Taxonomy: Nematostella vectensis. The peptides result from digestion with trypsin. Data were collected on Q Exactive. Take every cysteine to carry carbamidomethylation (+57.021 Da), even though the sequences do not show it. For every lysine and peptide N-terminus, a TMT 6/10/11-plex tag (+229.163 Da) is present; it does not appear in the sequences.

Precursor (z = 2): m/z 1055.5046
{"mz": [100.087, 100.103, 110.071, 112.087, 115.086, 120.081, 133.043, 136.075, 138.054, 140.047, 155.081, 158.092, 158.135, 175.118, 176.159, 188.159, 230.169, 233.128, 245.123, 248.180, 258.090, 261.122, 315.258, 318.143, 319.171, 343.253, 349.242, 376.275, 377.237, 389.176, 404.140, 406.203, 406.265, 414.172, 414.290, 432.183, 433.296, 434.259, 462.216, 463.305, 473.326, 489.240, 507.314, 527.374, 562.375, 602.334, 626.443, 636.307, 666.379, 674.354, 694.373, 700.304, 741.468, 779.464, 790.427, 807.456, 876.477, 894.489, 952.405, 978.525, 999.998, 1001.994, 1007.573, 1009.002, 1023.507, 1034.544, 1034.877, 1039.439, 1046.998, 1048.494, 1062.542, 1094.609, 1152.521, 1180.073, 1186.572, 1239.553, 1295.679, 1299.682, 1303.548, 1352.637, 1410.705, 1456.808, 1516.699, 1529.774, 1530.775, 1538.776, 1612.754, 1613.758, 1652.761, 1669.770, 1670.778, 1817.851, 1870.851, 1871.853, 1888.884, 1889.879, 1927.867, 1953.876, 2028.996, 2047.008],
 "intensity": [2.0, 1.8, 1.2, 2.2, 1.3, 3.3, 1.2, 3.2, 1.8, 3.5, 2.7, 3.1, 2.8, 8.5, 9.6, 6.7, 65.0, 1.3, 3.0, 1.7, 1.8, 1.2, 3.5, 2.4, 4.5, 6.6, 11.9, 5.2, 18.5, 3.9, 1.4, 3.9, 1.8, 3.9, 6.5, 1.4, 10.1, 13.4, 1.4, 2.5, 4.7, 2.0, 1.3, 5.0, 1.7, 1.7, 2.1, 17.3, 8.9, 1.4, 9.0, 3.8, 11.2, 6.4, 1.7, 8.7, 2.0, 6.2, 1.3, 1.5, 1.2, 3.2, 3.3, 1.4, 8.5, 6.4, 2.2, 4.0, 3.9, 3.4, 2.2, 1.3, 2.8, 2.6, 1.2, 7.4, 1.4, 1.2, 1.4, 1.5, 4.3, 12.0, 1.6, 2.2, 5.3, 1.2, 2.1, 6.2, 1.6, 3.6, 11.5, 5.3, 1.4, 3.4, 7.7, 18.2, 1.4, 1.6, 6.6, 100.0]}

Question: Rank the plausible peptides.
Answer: FGPYISISSNDFM[+15.9949]SGSR
Estimated probability: 0.99

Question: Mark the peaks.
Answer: imm. R-NH3 = 112.09, imm. F = 120.08, imm. Y = 136.08, y1-NH3 = 158.09, y1 = 175.12, tag ion = 230.17, y2-NH3 = 245.12, int GPY = 318.14, y3 = 319.17, a1 = 349.24, b1 = 377.24, y4-NH3 = 389.18, int SSND = 404.14, y4 = 406.20, a2 = 406.27, b2 = 434.26, y5-CH4SO = 489.24, y6-CH4SO = 636.31, a4 = 666.38, b4 = 694.37, y6 = 700.30, a5 = 779.46, b5 = 807.46, b6-H2O = 876.48, b6 = 894.49, y9-CH4SO = 952.41, b7 = 1007.57, prec-CH4SO²⁺ = 1023.51, y10-CH4SO = 1039.44, prec-NH3²⁺ = 1047.00, b8 = 1094.61, y11-CH4SO = 1152.52, y12-CH4SO = 1239.55, b10 = 1295.68, y12 = 1303.55, y13-CH4SO = 1352.64, b11 = 1410.71, y15-CH4SO = 1612.75, y16-CH4SO = 1669.77

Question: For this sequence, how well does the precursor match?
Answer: m/z (calc) = 1055.5093; error = -4.4 ppm.